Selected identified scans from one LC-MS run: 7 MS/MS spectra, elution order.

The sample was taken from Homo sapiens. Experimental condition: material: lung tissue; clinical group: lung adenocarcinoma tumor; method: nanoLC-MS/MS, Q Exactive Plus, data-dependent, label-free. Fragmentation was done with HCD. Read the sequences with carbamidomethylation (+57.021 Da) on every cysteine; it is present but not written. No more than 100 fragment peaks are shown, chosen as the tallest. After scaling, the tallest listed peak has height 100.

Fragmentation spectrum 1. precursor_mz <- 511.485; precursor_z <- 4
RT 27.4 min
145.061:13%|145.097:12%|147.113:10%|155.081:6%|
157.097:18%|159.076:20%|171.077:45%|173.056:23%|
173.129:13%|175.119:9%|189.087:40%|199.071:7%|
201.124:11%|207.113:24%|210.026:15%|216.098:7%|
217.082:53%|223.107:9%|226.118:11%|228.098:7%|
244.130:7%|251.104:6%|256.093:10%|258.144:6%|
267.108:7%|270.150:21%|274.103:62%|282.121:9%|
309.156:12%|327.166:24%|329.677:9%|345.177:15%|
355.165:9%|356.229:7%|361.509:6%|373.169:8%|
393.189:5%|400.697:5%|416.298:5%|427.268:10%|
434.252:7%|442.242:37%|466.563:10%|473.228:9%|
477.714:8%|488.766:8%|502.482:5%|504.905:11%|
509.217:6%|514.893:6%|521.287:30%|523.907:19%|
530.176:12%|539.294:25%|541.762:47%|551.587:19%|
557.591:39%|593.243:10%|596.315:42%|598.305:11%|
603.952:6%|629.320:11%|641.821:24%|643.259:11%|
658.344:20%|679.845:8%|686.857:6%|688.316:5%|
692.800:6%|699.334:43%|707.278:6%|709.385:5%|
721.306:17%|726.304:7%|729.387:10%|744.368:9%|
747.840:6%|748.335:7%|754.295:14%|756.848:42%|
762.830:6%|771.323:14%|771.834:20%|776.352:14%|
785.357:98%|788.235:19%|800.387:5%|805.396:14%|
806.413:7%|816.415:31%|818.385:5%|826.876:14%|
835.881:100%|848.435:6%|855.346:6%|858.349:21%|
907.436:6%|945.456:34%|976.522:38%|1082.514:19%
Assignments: 145.061 [int(DG-CO)], 147.113 [y1], 157.097 [int(GV)], 159.076 [int(TG)], 173.056 [int(DG)], 173.129 [int(VT-CO)], 189.087 [a2], 199.071 [b2-H2O], 201.124 [int(VT)], 217.082 [b2], 256.093 [b3-H2O], 258.144 [int(GVT)], 267.108 [int(HE)], 274.103 [b3], 329.677 [y5²⁺], 345.177 [a4], 355.165 [b4-H2O], 361.509 [y9³⁺], 373.169 [b4], 434.252 [y3], 466.563 [y12³⁺], 473.228 [y8²⁺], 504.905 [y13³⁺], 521.287 [y4], 523.907 [y14³⁺], 541.762 [y9²⁺], 557.591 [y15³⁺], 598.305 [y10²⁺], 641.821 [y11²⁺], 658.344 [y5], 699.334 [y12²⁺], 729.387 [y6], 747.840 [y13-H2O²⁺], 748.335 [y13-NH3²⁺], 756.848 [y13²⁺], 776.352 [y14-H2O²⁺], 785.357 [y14²⁺], 816.415 [y7], 826.876 [y15-H2O²⁺], 835.881 [y15²⁺], 945.456 [y8], 1082.514 [y9]
Suggested sequence: TDGVTGN[Deamidated]DSLHESAHSMRK
Assignment confidence: firm, 99%
Formula: C81H131N27O33S; Monoisotopic mass: 2041.9123 Da; From protein: Collagen alpha-2(VI) chain (COL6A2, P12110); Protein's organism: Homo sapiens

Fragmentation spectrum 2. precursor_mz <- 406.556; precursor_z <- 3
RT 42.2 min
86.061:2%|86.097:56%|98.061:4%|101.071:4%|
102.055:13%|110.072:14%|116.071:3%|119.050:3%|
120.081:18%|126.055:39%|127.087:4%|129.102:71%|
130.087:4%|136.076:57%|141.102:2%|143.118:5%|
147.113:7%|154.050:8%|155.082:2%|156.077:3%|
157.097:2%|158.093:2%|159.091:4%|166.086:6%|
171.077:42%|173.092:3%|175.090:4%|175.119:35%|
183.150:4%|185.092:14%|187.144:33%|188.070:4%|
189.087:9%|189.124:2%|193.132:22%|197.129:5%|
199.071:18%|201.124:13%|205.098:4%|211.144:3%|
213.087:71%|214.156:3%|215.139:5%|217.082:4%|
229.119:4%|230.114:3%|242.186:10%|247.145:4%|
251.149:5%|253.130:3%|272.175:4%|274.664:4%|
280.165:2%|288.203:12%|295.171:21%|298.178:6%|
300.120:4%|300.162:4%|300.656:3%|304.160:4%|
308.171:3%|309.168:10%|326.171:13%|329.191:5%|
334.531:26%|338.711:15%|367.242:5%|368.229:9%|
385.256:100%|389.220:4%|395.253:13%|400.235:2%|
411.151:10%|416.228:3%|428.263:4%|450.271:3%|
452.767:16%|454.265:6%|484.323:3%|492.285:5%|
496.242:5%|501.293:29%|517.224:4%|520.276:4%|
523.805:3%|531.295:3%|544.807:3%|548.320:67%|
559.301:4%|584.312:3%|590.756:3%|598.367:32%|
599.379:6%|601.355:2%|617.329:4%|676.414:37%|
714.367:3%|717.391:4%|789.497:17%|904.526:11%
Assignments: 86.097 [imm. L/I], 102.055 [a1], 136.076 [imm. Y], 157.097 [int(SP-CO)], 158.093 [y1-NH3], 175.119 [y1], 183.150 [int(PL-CO)], 185.092 [int(SP)], 189.087 [a2], 193.132 [y3²⁺], 199.071 [b2-H2O], 201.124 [int(DI-CO)], 211.144 [int(PL)], 213.087 [int(PD)], 217.082 [b2], 229.119 [int(DI)], 242.186 [int(IK)], 274.664 [y4²⁺], 288.203 [y2], 300.120 [int(SPD)], 326.171 [int(PDI)], 334.531 [y8³⁺], 338.711 [y5²⁺], 368.229 [y3-NH3], 385.256 [y3], 389.220 [int(KYP)], 395.253 [y6²⁺], 411.151 [b4-H2O], 452.767 [y7²⁺], 454.265 [int(PDIK)], 492.285 [y8-H2O²⁺], 501.293 [y8²⁺], 520.276 [int(DIKY)], 531.295 [y4-NH3], 544.807 [y9²⁺], 548.320 [y4], 617.329 [int(PDIKY)], 676.414 [y5], 789.497 [y6], 904.526 [y7]
Suggested sequence: ESPDIKYPLR
Assignment confidence: firm, 99%
Formula: C55H88N14O17; Monoisotopic mass: 1216.6452 Da; From protein: NADH-cytochrome b5 reductase 3 (CYB5R3, P00387); Protein's organism: Homo sapiens

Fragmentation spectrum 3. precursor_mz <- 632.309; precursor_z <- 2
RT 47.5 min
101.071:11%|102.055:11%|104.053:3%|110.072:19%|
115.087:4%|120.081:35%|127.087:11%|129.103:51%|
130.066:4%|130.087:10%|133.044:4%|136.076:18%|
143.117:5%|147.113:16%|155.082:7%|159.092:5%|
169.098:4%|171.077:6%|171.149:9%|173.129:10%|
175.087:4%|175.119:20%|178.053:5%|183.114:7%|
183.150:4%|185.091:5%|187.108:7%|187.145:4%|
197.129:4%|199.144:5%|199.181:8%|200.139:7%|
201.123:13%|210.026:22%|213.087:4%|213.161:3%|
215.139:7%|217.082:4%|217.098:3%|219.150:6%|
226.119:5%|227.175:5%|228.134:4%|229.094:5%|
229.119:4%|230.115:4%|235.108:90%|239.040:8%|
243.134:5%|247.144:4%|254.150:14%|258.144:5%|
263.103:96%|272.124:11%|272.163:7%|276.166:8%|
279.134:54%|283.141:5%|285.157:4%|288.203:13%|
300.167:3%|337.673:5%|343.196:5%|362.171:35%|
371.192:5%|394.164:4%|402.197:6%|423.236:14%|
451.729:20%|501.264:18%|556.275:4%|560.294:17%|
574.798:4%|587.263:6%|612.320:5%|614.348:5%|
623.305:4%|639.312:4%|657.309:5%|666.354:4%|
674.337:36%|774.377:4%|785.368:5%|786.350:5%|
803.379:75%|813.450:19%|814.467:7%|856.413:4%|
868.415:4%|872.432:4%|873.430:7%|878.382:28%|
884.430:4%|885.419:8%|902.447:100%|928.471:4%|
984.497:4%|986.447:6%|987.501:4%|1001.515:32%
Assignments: 102.055 [imm. E], 110.072 [imm. H], 120.081 [imm. F], 171.149 [int(VV-CO)], 175.119 [y1], 199.144 [int(VV)], 201.123 [int(VE-CO)], 219.150 [int(FV-CO)], 229.119 [int(VE)], 235.108 [a2], 247.144 [int(FV)], 263.103 [b2], 276.166 [y2], 337.673 [y5²⁺], 362.171 [b3], 402.197 [y6²⁺], 423.236 [y3], 451.729 [y7²⁺], 501.264 [y8²⁺], 560.294 [y4], 574.798 [y9²⁺], 623.305 [precursor-H2O²⁺], 657.309 [y5-NH3], 674.337 [y5], 785.368 [y6-H2O], 786.350 [y6-NH3], 803.379 [y6], 884.430 [y7-H2O], 885.419 [y7-NH3], 902.447 [y7], 984.497 [y8-NH3], 1001.515 [y8]
Suggested sequence: DFVVENHFTR
Assignment confidence: firm, 99%
Formula: C57H82N16O17; Monoisotopic mass: 1262.6044 Da; From protein: Collagen alpha-3(VI) chain (COL6A3, P12111); Protein's organism: Homo sapiens

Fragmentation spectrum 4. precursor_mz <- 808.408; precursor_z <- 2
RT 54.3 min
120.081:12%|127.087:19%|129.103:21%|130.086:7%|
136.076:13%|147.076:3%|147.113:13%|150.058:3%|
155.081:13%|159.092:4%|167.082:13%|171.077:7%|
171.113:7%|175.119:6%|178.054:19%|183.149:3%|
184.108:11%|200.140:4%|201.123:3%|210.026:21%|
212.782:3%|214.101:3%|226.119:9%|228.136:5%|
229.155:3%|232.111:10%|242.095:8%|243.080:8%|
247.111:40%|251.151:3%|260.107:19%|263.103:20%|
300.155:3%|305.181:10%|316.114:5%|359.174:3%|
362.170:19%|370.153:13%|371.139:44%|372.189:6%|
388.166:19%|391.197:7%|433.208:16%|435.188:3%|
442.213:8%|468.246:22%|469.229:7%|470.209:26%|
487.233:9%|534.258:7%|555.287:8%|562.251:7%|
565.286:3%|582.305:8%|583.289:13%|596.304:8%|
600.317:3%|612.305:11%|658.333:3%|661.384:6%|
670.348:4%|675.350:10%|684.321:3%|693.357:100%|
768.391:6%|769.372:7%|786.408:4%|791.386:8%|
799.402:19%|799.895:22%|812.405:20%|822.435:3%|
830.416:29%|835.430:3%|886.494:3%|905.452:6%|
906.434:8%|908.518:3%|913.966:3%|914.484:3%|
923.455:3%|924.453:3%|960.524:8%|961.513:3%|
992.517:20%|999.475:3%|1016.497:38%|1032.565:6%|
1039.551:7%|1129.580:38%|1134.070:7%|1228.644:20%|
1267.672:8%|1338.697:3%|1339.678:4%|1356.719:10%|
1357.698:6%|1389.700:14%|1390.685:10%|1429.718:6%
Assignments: 129.103 [y1-H2O], 130.086 [y1-NH3], 136.076 [imm. Y], 147.113 [y1], 159.092 [imm. W], 200.140 [int(QV-CO)], 226.119 [int(PQ)], 228.136 [int(QV)], 232.111 [a2], 242.095 [b2-H2O], 243.080 [b2-NH3], 260.107 [b2], 305.181 [y3], 359.174 [int(MQV)], 370.153 [b3-H2O], 371.139 [b3-NH3], 388.166 [b3], 468.246 [y4], 470.209 [b4-NH3], 487.233 [b4], 582.305 [b5-H2O], 583.289 [b5-NH3], 596.304 [y5], 600.317 [b5], 670.348 [y11-NH3²⁺], 675.350 [y6-H2O], 693.357 [y6], 768.391 [b6-H2O], 769.372 [b6-NH3], 799.402 [precursor-H2O²⁺], 799.895 [precursor-NH3²⁺], 812.405 [y7-H2O], 830.416 [y7], 905.452 [b7-H2O], 906.434 [b7-NH3], 923.455 [b7], 924.453 [b7 iso1], 999.475 [y8-NH3], 1016.497 [y8], 1129.580 [y9], 1228.644 [y10], 1338.697 [y11-H2O], 1339.678 [y11-NH3]
Suggested sequence: QMQVLWHPQYGTK
Assignment confidence: firm, 99%
Formula: C74H110N20O19S; Monoisotopic mass: 1614.7977 Da; From protein: Latexin (LXN, Q9BS40); Protein's organism: Homo sapiens

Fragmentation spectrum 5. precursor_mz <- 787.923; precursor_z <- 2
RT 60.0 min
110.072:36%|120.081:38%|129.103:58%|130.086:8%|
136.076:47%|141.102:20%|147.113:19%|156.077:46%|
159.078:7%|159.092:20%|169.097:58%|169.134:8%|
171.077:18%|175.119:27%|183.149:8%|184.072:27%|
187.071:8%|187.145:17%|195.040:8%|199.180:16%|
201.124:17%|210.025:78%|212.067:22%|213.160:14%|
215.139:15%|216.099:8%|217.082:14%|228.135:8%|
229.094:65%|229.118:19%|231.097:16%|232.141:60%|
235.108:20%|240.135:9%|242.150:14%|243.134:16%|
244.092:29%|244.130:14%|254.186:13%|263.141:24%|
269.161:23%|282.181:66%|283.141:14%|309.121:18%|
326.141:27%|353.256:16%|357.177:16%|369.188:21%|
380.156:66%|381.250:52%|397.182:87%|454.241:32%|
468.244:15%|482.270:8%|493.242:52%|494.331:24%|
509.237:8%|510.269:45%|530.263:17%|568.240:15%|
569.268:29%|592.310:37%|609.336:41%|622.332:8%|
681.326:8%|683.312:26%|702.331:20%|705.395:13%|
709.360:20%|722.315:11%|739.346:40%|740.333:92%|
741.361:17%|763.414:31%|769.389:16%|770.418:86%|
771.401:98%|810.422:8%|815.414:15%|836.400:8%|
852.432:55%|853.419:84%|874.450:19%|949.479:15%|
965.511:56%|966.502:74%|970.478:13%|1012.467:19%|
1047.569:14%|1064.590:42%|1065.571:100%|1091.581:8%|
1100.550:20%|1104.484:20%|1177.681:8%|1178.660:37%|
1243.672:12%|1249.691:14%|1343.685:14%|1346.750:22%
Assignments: 110.072 [imm. H], 156.077 [y1], 212.067 [b2-NH3], 229.094 [b2], 269.161 [y2], 282.181 [int(PAI)], 283.141 [int(NPA)], 309.121 [b3-NH3], 369.188 [a4], 380.156 [b4-NH3], 381.250 [int(PAIV)], 397.182 [b4], 454.241 [y4], 482.270 [a5], 493.242 [b5-NH3], 494.331 [int(PAIVI)], 510.269 [b5], 569.268 [y5], 592.310 [b6-NH3], 609.336 [b6], 683.312 [y6], 705.395 [b7-NH3], 740.333 [y7], 853.419 [y8], 949.479 [y9-NH3], 966.502 [y9], 1065.571 [y10], 1178.660 [y11], 1249.691 [y12], 1346.750 [y13]
Suggested sequence: NNPAIVIIGNN[Deamidated]GQIH
Assignment confidence: good, 90%
Formula: C68H111N21O22; Monoisotopic mass: 1573.8213 Da; From protein: Protein ERGIC-53 (LMAN1, P49257); Protein's organism: Homo sapiens

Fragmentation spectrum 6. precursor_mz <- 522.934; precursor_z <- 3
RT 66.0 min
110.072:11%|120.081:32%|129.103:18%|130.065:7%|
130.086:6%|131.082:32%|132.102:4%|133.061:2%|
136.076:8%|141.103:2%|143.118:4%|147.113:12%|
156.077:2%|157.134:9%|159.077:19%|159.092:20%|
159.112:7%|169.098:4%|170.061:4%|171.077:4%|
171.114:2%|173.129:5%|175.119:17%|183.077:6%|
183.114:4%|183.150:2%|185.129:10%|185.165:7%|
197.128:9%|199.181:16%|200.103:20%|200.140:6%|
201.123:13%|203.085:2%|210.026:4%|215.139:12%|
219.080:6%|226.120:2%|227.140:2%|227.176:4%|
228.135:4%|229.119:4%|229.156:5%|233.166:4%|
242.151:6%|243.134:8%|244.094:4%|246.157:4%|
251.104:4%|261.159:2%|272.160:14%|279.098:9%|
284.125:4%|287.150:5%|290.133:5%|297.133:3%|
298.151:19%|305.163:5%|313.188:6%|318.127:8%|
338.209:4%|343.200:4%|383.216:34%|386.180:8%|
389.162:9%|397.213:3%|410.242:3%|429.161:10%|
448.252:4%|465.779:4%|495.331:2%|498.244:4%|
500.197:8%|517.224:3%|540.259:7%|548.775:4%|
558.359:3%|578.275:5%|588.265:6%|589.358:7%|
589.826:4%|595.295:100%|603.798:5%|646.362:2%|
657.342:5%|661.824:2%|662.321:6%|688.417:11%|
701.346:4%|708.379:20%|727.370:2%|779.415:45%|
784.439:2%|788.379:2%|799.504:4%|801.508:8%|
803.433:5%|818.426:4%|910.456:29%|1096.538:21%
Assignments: 110.072 [imm. H], 131.082 [a2], 157.134 [int(AI-CO)], 159.077 [b2], 159.092 [imm. W], 175.119 [y1], 185.129 [int(AI)], 200.103 [int(AQ)], 203.085 [int(MA)], 246.157 [y2], 272.160 [b3], 290.133 [int(WM-CO)], 298.151 [y5²⁺], 313.188 [int(IAQ)], 318.127 [int(WM)], 343.200 [b4], 383.216 [y3], 386.180 [int(AQW)], 389.162 [int(WMA)], 498.244 [y4], 517.224 [int(AQWM)], 540.259 [y9-NH3²⁺], 548.775 [y9²⁺], 578.275 [y5-NH3], 595.295 [y5], 603.798 [y10-H2O²⁺], 657.342 [b6], 708.379 [y6], 779.415 [y7], 788.379 [b7], 910.456 [y8], 1096.538 [y9]
Suggested sequence: SAIAQWMAIPDHAR
Assignment confidence: firm, 99%
Formula: C69H107N21O19S; Monoisotopic mass: 1565.7773 Da; From protein: Enoyl-CoA delta isomerase 1, mitochondrial (ECI1, P42126); Protein's organism: Homo sapiens

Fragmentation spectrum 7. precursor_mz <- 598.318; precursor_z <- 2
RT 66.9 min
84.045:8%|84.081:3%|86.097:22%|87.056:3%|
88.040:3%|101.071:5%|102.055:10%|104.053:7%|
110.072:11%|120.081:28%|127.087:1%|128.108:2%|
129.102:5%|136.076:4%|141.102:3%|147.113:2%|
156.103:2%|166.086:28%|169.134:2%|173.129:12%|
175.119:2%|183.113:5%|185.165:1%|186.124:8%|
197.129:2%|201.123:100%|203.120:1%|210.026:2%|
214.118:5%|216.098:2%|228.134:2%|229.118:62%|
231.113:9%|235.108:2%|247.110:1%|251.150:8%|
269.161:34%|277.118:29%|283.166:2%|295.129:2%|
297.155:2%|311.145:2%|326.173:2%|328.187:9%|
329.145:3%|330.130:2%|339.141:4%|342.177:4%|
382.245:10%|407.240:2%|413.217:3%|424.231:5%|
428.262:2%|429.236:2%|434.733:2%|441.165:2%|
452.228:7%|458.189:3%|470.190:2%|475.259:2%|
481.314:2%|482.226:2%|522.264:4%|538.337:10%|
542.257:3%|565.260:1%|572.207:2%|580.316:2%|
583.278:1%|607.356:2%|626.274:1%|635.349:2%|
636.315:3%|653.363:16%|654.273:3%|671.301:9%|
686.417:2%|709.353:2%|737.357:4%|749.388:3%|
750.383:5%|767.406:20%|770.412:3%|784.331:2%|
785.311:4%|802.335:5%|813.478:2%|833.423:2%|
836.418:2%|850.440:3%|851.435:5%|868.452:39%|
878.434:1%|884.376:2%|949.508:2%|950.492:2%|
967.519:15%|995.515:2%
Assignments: 86.097 [imm. L/I], 87.056 [imm. N], 88.040 [a1], 110.072 [imm. H], 201.123 [a2], 216.098 [int(TN)], 229.118 [b2], 251.150 [y2-H2O], 269.161 [y2], 328.187 [b3], 382.245 [y3], 407.240 [int(GVIH)], 429.236 [b4], 434.733 [y8²⁺], 475.259 [y9-H2O²⁺], 481.314 [y4], 538.337 [y5], 653.363 [y6], 750.383 [y7-NH3], 767.406 [y7], 850.440 [y8-H2O], 851.435 [y8-NH3], 868.452 [y8], 949.508 [y9-H2O], 950.492 [y9-NH3], 967.519 [y9]
Suggested sequence: DIVTNN[Deamidated]GVIHL
Assignment confidence: firm, 99%
Formula: C52H86N14O18; Monoisotopic mass: 1194.6245 Da; From protein: Periostin (POSTN, Q15063); Protein's organism: Homo sapiens